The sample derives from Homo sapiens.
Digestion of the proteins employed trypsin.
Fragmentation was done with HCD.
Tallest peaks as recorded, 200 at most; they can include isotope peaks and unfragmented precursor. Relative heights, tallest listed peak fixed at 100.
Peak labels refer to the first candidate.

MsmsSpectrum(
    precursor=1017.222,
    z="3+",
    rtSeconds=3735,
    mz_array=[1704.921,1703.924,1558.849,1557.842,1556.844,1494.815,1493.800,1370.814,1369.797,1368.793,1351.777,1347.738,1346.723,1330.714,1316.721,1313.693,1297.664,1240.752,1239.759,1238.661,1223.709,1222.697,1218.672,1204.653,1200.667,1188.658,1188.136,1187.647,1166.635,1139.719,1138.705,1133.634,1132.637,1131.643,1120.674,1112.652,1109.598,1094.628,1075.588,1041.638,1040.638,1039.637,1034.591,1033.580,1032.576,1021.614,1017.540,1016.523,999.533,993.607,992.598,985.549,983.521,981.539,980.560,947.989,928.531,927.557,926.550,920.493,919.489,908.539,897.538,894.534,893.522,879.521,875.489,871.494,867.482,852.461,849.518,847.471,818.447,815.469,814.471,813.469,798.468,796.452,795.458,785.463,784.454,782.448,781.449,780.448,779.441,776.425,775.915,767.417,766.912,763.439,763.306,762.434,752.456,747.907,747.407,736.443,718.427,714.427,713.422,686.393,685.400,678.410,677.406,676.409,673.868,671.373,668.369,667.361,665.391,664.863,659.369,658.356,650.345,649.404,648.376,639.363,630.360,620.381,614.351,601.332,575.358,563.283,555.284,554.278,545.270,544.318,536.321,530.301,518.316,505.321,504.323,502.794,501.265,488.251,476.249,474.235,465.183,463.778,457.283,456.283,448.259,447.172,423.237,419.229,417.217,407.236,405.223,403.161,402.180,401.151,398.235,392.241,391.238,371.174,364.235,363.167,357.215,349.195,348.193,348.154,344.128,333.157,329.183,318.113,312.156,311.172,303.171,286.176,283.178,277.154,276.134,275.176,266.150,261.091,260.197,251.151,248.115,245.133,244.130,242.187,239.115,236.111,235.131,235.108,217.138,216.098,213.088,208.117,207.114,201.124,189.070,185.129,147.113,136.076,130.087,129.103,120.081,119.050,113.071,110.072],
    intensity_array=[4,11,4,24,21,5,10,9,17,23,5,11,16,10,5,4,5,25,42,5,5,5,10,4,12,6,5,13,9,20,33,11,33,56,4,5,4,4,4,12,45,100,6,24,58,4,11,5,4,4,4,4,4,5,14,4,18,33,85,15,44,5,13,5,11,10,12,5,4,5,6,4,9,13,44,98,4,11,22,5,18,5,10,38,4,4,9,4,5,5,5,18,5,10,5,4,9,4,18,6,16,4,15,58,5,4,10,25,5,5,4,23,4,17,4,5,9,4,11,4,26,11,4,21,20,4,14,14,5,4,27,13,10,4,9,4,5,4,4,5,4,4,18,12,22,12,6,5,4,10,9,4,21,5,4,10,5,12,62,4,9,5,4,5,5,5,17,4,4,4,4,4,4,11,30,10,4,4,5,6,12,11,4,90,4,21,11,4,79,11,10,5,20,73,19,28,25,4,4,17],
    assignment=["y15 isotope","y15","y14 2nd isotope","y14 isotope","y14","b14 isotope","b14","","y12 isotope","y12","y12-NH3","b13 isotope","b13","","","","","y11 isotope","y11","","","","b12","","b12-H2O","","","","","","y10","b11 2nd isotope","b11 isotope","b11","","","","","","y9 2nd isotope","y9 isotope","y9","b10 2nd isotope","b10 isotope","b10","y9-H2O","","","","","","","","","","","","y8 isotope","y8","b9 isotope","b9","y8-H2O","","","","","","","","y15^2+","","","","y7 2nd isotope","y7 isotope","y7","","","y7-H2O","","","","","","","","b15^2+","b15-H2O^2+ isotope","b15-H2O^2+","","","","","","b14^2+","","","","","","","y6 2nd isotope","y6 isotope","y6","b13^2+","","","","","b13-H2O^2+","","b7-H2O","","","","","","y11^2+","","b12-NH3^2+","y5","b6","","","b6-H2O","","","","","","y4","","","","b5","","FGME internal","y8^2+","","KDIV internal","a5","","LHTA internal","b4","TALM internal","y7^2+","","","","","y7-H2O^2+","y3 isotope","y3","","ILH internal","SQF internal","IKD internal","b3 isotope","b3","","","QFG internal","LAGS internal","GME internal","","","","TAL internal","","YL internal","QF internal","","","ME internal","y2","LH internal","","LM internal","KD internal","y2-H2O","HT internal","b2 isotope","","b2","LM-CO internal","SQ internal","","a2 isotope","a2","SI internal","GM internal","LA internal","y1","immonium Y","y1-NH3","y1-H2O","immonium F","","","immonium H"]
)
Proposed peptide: AYLAGSIKDIVSQFGMETVILHTALMLK, high
Mods: none; From protein: DENN domain-containing protein 10 (DENND10, Q8TCE6); Measured neutral mass: 3048.644 Da